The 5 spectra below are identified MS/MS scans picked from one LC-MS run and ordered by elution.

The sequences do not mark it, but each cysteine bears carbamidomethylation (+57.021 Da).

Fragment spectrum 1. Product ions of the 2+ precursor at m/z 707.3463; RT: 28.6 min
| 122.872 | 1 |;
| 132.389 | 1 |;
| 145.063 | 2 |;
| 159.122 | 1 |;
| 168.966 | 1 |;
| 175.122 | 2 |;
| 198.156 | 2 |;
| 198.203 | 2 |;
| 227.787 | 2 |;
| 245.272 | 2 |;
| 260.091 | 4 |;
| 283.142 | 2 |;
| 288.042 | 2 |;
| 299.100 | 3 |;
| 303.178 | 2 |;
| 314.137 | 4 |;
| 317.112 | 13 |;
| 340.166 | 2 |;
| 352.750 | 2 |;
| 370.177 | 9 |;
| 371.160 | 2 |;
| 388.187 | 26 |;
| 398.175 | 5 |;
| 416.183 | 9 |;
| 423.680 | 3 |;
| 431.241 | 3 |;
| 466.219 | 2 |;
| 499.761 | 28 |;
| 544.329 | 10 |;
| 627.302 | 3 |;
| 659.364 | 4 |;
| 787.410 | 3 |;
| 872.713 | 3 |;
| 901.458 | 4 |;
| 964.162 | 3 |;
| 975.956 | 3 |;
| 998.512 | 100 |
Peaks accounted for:
175.122  y1
303.178  y2
431.241  y3
544.329  y4
787.410  y6
901.458  y7
998.512  y8
499.761  y8++
145.063  b2
260.091  b3
317.112  b4
416.183  b5
299.100  b4-H2O
398.175  b5-H2O
388.187  a5
340.166  internal-PNQ
Assignment: SGDGVPNQDLQQR
ID confidence: 99%
Precursor mass error: +9.6 ppm
Share of listed intensity explained: 80%
From protein: Testis-specific protein 10-interacting protein (TSGA10IP, Q3SY00)

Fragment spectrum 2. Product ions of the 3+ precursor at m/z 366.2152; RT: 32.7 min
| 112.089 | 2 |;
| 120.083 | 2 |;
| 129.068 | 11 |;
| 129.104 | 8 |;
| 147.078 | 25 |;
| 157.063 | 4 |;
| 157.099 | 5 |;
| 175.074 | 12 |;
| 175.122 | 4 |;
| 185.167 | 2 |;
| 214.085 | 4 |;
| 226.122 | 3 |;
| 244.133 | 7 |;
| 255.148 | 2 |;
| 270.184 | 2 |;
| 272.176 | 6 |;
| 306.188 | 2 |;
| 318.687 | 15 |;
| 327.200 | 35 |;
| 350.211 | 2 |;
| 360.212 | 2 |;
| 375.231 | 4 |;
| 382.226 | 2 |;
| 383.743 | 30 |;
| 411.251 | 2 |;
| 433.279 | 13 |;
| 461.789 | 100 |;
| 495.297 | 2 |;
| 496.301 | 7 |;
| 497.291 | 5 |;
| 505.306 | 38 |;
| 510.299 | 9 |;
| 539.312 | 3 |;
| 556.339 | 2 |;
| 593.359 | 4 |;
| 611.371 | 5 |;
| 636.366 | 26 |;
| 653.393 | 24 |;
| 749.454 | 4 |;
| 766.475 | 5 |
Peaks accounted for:
175.122  y1
272.176  y2
556.339  y4
653.393  y5
327.200  y5++
766.475  y6
383.743  y6++
433.279  y7++
461.789  y8++
505.306  y9++
175.074  b2
255.148  y2-NH3
411.251  y3-NH3
539.312  y4-NH3
636.366  y5-NH3
318.687  y5-NH3++
749.454  y6-NH3
375.231  y6-NH3++
496.301  y9-H2O++
157.063  b2-H2O
214.085  b3-H2O
147.078  a2
360.212  p-H2O+++
129.104  internal-GV-CO
157.099  internal-GV
226.122  internal-PQ
244.133  internal-SGV
270.184  internal-GVL
382.226  internal-PQR
112.089  immonium R-NH3
Assignment: SSGVLPQRPR
ID confidence: 99%
Precursor mass error: +8.1 ppm
Share of listed intensity explained: 90%
From protein: Testis-specific protein 10-interacting protein (TSGA10IP, Q3SY00)

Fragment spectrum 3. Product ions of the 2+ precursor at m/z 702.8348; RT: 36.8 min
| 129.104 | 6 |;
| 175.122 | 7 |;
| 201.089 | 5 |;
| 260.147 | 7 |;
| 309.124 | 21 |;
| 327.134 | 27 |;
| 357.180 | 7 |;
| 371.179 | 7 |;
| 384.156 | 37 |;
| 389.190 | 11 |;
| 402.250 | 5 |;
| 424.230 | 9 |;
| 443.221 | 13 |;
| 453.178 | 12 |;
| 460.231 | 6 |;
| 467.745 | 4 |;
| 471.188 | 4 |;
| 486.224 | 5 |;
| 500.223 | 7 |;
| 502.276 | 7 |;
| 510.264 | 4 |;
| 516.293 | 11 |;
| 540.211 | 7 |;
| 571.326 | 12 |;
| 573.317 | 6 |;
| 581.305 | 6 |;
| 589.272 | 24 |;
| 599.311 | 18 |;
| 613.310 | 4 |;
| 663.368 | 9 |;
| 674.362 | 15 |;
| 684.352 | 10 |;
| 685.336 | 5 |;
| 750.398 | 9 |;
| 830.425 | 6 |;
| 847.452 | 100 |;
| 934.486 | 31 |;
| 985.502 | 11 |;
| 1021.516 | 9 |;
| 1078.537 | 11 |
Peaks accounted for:
175.122  y1
402.250  y3
516.293  y4
663.368  y5
750.398  y6
847.452  y7
424.230  y7++
934.486  y8
467.745  y8++
1021.516  y9
1078.537  y10
327.134  b3
384.156  b4
471.188  b5
830.425  y7-NH3
309.124  b3-H2O
453.178  b5-H2O
540.211  b6-H2O
Assignment: [Gln->pyro-Glu]-QSQGSSPSFNNLR
ID confidence: 99%
Precursor mass error: +8.6 ppm
Share of listed intensity explained: 62%
From protein: Testis-specific protein 10-interacting protein (TSGA10IP, Q3SY00)

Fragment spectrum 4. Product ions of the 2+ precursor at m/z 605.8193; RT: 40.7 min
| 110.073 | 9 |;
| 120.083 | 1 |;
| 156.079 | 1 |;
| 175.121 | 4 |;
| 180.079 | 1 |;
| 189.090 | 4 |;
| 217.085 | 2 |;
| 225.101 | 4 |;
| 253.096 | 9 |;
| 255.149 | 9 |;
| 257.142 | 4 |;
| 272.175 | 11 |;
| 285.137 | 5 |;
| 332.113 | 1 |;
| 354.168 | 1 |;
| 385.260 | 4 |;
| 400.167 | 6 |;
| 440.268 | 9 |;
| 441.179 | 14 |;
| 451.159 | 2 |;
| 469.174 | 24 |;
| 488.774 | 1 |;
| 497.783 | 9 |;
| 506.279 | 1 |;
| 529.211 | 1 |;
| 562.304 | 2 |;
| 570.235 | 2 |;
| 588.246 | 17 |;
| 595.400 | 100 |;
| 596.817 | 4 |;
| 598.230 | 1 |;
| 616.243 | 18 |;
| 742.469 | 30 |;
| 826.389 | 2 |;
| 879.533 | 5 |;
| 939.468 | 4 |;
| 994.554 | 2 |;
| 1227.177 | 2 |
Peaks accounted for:
175.121  y1
272.175  y2
385.260  y3
595.400  y5
742.469  y6
879.533  y7
440.268  y7++
994.554  y8
497.783  y8++
562.304  y9++
217.085  b2
332.113  b3
469.174  b4
616.243  b5
826.389  b7
939.468  b8
255.149  y2-NH3
488.774  y8-H2O++
451.159  b4-H2O
598.230  b5-H2O
189.090  a2
441.179  a4
588.246  a5
596.817  p-H2O++
225.101  internal-DH-CO
253.096  internal-DH
257.142  internal-HF-CO
285.137  internal-HF
400.167  internal-DHF
529.211  internal-EDHF
110.073  immonium H
120.083  immonium F
Assignment: SEDHFPLLPR
ID confidence: 99%
Precursor mass error: +8.1 ppm
Share of listed intensity explained: 98%
From protein: Testis-specific protein 10-interacting protein (TSGA10IP, Q3SY00)

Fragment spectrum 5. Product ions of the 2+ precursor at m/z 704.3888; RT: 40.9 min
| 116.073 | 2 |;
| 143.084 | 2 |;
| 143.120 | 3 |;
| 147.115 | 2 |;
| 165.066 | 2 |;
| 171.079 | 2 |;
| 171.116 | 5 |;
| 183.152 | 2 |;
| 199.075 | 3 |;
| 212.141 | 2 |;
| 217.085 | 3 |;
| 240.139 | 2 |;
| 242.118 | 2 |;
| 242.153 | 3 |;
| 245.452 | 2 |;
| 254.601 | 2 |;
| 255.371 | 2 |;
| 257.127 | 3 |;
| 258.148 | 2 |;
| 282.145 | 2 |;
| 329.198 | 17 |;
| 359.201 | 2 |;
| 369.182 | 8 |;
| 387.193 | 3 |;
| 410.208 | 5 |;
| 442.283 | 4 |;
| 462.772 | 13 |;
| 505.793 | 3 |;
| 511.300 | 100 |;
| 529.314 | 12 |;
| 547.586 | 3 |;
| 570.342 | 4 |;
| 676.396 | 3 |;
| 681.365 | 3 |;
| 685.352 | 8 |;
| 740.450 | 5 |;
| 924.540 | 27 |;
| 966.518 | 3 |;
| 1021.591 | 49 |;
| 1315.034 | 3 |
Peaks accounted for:
329.198  y3
442.283  y4
570.342  y5
740.450  y7
924.540  y9
462.772  y9++
1021.591  y10
511.300  y10++
171.116  b2
258.148  b3
387.193  b4
240.139  b3-H2O
369.182  b4-H2O
143.120  a2
199.075  internal-SE-H2O
217.085  internal-SE
242.118  internal-PSG
242.153  internal-LQ
Assignment: LGSEPPSGLQLPGR
ID confidence: 99%
Precursor mass error: +8.0 ppm
Share of listed intensity explained: 79%
From protein: Testis-specific protein 10-interacting protein (TSGA10IP, Q3SY00)

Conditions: This sample is of Homo sapiens origin. MS2 fragmentation method: HCD.